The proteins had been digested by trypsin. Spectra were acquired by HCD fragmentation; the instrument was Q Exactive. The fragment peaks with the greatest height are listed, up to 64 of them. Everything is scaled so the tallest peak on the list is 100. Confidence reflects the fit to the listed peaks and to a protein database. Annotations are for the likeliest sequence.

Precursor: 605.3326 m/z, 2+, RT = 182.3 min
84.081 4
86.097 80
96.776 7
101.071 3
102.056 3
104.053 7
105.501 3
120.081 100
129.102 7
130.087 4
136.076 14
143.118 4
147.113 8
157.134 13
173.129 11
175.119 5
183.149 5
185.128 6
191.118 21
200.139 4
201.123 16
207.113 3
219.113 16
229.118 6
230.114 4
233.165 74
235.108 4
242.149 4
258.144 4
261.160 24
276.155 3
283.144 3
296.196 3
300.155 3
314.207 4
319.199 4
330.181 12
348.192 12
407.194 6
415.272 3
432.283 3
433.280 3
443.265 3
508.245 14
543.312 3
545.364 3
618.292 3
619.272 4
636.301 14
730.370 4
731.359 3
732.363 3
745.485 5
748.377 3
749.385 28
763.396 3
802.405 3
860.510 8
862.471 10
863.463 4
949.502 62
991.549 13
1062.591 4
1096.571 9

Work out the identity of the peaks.
- 147.113: y1 +K
- 276.155: y2 +E
- 407.194: y3 +M
- 508.245: y4 +T
- 636.301: y5 +Q
- 749.385: y6 +L
- 862.471: y7 +L
- 949.502: y8 +S
- 1096.571: y9 +F
- 261.160: b2 +LF
- 348.192: b3 +S
- 129.102: y1-H2O
- 130.087: y1-NH3
- 258.144: y2-H2O
- 618.292: y5-H2O
- 619.272: y5-NH3
- 732.363: y6-NH3
- 330.181: b3-H2O
- 443.265: b4-H2O
- 233.165: a2
- 173.129: internal SL-CO
- 201.123: internal SL
- 207.113: internal FS-CO
- 230.114: internal QT
- 235.108: internal FS
- 242.149: internal LQ
- 296.196: internal SLL-H2O
- 314.207: internal SLL
- 84.081: Imm-K-NH3
- 86.097: Imm-L/I
- 101.071: Imm-Q
- 102.056: Imm-E
- 104.053: Imm-M
- 120.081: Imm-F

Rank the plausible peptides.
LFSLLQTMEK
Assignment confidence: almost certain
Other possibilities: none

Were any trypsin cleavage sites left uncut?
The peptide contains none.

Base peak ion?
The peak at m/z 120.081 belongs to Imm-F, i.e. the immonium ion of phenylalanine.

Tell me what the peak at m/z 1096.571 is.
m/z 1096.571 is assigned as y9, that is, the last 9 residues (FSLLQTMEK), charge 1+.